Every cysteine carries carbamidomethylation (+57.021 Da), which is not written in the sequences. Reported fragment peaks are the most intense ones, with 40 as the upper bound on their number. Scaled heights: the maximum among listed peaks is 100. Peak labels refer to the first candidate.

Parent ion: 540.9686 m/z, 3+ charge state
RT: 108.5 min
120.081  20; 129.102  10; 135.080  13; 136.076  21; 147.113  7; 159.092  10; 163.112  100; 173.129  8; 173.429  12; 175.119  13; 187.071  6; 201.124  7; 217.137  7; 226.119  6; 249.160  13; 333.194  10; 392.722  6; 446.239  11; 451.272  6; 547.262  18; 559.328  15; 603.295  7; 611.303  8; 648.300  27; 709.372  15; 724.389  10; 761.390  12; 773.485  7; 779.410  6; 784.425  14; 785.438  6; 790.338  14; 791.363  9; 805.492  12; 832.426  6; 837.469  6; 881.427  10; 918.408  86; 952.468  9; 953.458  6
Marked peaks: y1 (175.119), y4 (446.239), y5 (559.328), y7 (784.425), y7++ (392.722), b2 (201.124), b4 (451.272), b5 (611.303), b6 (724.389), b7 (837.469), b4-H2O++ (217.137), a2 (173.129)
Peptide: SLLHCLLPQLSSPR
Match probability: 0.99
PTMs: only the fixed ones
Chemical formula: C71H121N21O20S
Calculated monoisotopic mass: 1619.8817 Da
Precursor mass error: +1.4 ppm
Source protein: Cullin-associated NEDD8-dissociated protein 2 (CAND2, O75155)
Location: 175-188
Species: Homo sapiens
Precursor neutral mass: 1619.884 Da
Termini: one end was not made by the enzyme

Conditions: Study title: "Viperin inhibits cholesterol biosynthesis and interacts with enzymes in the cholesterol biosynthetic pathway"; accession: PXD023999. The sample was taken from Homo sapiens. Conditions of this sample: strain: HEK293T; material: cells; genotype: 3x-FLAG-viperin overexpression; treatment: anti-FLAG pull-down; extract: anti-FLAG immunoprecipitation. Protease for the digest: trypsin. Spectra were acquired by HCD fragmentation; the instrument was Orbitrap Fusion.